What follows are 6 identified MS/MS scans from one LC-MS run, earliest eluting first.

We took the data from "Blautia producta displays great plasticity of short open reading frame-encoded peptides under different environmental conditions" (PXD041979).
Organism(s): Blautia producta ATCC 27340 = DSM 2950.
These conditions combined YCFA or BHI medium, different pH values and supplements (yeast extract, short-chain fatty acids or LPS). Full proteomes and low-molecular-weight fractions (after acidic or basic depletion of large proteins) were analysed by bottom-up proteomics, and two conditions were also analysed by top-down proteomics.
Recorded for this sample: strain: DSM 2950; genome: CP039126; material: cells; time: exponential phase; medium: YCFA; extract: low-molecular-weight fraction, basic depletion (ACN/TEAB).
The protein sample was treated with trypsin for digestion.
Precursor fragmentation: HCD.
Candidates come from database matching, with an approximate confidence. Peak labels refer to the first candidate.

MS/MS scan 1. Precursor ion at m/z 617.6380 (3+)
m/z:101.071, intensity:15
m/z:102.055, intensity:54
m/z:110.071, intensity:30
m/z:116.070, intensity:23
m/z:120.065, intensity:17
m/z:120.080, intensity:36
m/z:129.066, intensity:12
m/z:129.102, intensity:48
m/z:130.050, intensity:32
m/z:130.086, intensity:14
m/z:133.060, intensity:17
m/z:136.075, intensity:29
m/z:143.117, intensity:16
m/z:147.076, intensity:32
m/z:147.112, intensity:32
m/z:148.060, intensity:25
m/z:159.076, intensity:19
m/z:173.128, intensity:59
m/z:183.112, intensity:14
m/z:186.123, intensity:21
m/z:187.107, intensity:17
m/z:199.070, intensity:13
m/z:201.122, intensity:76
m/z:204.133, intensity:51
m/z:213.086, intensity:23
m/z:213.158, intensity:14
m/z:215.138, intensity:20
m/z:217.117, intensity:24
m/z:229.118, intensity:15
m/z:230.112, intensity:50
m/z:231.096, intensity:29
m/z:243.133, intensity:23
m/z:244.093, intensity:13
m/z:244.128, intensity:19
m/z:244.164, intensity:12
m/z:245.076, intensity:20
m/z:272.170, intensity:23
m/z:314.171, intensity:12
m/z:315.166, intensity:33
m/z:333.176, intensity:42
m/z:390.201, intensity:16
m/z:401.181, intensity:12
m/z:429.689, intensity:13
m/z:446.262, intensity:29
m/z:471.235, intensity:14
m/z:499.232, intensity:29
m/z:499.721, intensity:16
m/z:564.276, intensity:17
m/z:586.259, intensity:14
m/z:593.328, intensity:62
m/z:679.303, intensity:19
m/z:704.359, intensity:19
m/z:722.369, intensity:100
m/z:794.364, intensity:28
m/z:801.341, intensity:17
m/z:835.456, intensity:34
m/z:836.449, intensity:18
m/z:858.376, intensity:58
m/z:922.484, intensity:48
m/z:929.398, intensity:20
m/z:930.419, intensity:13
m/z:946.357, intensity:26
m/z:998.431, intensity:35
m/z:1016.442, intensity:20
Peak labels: 101.071 int GA-CO; 102.055 E immonium; 110.071 H immonium; 120.080 F immonium; 129.066 int GA; 129.102 y1-H2O; 130.086 y1-NH3; 147.112 y1; 159.076 int TG; 173.128 int IS-CO; 183.112 int IS-H2O; 186.123 y2-H2O; 187.107 y2-NH3; 201.122 int IS; 204.133 y2; 215.138 int LE-CO; 243.133 int LE; 315.166 y3-H2O; 333.176 y3; 390.201 int LEF; 401.181 b8++; 429.689 b9++; 446.262 y4; 471.235 a4; 499.232 b4; 499.721 b11-H2O++; 586.259 b5; 593.328 y5; 704.359 y6-H2O; 722.369 y6; 835.456 y7; 858.376 b9; 922.484 y8; 998.431 b11-H2O; 1016.442 b11
Proposed peptide: M[Oxidation]THISTGGGASLEFLEGK (secure)
Theoretical neutral mass: 1849.8880 Da | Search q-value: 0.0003

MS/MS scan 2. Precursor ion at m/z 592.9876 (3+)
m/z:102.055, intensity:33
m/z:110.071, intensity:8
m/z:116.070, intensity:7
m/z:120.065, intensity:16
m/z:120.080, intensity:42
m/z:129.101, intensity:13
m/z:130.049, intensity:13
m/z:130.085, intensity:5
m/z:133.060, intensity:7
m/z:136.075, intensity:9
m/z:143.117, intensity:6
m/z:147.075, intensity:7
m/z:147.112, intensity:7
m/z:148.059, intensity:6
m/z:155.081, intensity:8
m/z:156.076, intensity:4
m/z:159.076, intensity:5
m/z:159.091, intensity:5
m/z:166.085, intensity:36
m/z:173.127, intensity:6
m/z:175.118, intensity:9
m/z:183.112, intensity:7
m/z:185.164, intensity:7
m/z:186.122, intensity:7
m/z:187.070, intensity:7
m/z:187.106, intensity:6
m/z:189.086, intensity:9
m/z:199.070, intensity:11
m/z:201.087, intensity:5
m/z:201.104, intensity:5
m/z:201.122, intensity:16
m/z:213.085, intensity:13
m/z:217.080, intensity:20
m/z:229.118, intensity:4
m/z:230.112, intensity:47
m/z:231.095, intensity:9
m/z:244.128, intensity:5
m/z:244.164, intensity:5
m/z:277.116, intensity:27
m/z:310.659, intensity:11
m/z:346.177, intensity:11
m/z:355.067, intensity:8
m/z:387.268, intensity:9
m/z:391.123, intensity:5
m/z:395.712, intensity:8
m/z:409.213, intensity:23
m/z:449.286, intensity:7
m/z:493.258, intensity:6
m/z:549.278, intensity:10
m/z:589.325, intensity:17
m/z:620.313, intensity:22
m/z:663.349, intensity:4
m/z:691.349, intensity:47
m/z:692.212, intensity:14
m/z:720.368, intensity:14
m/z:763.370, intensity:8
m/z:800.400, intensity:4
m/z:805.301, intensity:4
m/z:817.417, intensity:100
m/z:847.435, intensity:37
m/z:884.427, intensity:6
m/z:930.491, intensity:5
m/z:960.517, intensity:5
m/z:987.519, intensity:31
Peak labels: 110.071 H immonium; 175.118 y1; 187.106 int VS; 310.659 b7++; 346.177 b8++; 387.268 y3; 395.712 b9++; 409.213 y7++; 549.278 b6; 589.325 y5; 620.313 b7; 663.349 a8; 691.349 b8; 720.368 y6; 800.400 y7-NH3; 817.417 y7; 847.435 b10; 930.491 y8; 960.517 b11; 987.519 y9
Proposed peptide: HVSPAGAAVGLPMSDVLR (secure)
Theoretical neutral mass: 1775.9352 Da | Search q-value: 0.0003

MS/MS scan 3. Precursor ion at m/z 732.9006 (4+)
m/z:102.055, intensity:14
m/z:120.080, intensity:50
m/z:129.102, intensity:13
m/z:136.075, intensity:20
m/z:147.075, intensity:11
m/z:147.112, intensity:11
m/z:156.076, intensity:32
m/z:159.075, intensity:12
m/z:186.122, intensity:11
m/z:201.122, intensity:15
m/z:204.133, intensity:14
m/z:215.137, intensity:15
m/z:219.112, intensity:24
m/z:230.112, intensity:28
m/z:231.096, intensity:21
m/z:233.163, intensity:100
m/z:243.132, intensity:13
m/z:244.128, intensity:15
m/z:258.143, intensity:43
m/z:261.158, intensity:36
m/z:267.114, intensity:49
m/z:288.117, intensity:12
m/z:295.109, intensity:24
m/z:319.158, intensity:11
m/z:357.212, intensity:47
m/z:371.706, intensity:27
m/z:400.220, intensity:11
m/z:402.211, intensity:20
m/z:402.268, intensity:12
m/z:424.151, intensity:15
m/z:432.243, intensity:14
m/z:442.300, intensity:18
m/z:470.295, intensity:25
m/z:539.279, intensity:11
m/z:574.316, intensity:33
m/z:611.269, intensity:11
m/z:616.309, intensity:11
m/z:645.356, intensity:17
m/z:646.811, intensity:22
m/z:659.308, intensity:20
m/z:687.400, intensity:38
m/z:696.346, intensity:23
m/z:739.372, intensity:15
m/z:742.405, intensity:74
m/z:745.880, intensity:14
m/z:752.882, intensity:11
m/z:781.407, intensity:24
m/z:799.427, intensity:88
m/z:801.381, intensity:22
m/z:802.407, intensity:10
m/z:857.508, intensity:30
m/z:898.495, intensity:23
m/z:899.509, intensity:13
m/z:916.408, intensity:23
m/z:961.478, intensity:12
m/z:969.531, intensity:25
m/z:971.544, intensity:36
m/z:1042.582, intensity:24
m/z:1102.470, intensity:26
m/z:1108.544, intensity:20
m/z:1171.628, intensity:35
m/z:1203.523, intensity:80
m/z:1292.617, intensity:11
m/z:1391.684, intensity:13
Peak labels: 102.055 E immonium; 129.102 y1-H2O; 147.112 y1; 186.122 y2-H2O; 204.133 y2; 258.143 b3; 319.158 y3; 357.212 b4; 371.706 y8++; 400.220 y9++; 432.243 y4; 442.300 a5; 470.295 b5; 539.279 int PGGVID; 645.356 y7; 742.405 y8; 799.427 y9; 898.495 y10; 969.531 y11
Proposed peptide: SGIVLPGQAQEKPQQAEVVAVGPGGVIDGK (probable)
Theoretical neutral mass: 2927.5716 Da | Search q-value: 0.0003

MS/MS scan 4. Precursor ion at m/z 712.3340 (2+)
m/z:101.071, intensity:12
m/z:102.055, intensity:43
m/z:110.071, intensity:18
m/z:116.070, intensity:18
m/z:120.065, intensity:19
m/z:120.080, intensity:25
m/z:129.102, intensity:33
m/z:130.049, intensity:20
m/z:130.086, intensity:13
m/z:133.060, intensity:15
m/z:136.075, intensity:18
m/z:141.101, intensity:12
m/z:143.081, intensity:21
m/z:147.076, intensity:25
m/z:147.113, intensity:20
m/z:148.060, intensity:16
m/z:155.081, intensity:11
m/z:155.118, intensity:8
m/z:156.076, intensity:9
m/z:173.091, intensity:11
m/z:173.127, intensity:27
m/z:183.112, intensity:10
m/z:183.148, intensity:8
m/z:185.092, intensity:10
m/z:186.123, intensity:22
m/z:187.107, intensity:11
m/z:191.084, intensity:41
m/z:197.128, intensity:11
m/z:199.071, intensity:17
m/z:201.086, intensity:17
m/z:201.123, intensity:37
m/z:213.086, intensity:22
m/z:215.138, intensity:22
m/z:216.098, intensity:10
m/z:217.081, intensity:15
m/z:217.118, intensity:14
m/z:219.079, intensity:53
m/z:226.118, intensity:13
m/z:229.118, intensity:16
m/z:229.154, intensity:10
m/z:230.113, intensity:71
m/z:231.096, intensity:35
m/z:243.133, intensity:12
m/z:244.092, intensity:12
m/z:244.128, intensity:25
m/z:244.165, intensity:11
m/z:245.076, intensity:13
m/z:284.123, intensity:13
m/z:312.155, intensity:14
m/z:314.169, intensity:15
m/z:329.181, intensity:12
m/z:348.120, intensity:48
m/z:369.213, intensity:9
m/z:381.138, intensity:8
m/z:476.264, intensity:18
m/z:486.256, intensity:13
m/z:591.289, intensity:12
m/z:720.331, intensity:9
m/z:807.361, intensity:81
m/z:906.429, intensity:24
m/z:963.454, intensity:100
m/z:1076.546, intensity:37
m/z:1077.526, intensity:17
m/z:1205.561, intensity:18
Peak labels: 102.055 E immonium; 191.084 a2; 219.079 b2; 226.118 int GVS-H2O; 244.128 int GVS; 348.120 b3; 476.264 y4; 591.289 y5; 720.331 y6; 807.361 y7; 906.429 y8; 963.454 y9; 1076.546 y10; 1205.561 y11
Proposed peptide: SMELGVSEDMLGR (secure)
Theoretical neutral mass: 1422.6483 Da | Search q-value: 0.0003

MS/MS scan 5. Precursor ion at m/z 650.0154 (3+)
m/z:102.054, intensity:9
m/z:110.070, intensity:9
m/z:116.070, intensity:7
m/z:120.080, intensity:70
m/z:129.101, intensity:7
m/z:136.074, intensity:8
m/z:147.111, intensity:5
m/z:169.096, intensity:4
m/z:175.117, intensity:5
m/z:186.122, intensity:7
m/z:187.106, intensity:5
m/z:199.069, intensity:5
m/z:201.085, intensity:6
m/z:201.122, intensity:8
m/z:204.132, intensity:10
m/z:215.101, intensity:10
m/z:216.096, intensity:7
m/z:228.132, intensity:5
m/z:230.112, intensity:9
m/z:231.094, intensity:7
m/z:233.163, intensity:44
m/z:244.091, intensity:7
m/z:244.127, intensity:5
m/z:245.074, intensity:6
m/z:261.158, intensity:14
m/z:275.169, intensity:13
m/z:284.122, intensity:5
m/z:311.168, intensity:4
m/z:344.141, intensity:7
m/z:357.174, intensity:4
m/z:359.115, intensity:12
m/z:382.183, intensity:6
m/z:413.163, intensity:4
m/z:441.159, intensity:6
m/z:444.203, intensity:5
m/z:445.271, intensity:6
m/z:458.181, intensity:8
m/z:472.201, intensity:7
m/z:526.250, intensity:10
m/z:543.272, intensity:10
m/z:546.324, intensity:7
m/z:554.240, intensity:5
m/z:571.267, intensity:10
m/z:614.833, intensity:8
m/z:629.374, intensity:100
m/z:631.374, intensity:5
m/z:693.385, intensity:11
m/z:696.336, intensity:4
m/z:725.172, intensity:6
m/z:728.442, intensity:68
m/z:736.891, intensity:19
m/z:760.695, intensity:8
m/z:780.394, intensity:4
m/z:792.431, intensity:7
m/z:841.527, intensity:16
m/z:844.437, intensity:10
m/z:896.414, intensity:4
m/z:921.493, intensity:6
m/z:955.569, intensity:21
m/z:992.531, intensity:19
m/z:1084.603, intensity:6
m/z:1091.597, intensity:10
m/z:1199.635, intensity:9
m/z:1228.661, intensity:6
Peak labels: 102.054 E immonium; 110.070 H immonium; 120.080 F immonium; 129.101 y1-H2O; 147.111 y1; 186.122 y2-H2O; 187.106 y2-NH3; 204.132 y2; 233.163 a2; 261.158 b2; 275.169 y3; 382.183 int PFH; 445.271 y5; 546.324 y6; 614.833 y12++; 693.385 y7; 736.891 y14++; 844.437 y16++; 921.493 y9; 992.531 y10; 1091.597 y11; 1228.661 y12
Proposed peptide: FLSQPFHVAEVFTGIAGK (secure)
Theoretical neutral mass: 1947.0254 Da | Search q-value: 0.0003

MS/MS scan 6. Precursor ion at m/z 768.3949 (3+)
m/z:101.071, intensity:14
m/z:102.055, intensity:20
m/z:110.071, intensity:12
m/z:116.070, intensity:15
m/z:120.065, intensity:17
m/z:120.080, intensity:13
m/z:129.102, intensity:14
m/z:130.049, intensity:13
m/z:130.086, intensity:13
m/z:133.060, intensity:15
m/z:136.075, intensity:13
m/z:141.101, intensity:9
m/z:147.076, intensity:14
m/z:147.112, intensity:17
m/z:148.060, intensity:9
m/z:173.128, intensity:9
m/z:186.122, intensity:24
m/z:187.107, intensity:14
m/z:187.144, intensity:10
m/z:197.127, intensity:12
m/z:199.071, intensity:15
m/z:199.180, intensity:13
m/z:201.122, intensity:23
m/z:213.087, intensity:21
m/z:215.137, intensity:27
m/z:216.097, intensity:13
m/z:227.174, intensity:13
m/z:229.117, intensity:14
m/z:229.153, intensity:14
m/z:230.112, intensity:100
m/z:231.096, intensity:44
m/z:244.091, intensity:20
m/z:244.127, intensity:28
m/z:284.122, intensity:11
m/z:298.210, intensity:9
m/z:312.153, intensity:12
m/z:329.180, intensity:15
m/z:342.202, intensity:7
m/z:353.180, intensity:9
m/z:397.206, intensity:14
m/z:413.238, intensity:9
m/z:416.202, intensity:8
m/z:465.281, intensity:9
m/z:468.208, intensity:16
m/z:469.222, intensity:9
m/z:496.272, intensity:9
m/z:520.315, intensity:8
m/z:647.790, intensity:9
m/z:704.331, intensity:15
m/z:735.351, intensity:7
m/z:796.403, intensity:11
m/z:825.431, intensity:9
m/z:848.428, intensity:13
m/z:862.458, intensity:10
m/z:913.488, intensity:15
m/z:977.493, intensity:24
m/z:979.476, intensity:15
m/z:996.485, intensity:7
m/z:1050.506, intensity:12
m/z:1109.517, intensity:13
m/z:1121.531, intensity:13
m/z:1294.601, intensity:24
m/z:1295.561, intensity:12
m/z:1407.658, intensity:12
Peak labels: 101.071 Q immonium; 102.055 a1; 129.102 y1-H2O; 130.086 y1-NH3; 147.112 y1; 187.107 y3-NH3++; 215.137 a2; 298.210 int IIA; 342.202 int DII; 353.180 b3-H2O; 413.238 int DIIA; 416.202 y7-NH3++; 468.208 b4-H2O; 647.790 y11++; 704.331 y12++; 735.351 y6; 796.403 y14++; 848.428 y7; 977.493 y8; 1294.601 y11; 1407.658 y12
Proposed peptide: ELQDIIAILGMEELSEEDKK (probable)
Theoretical neutral mass: 2302.1614 Da | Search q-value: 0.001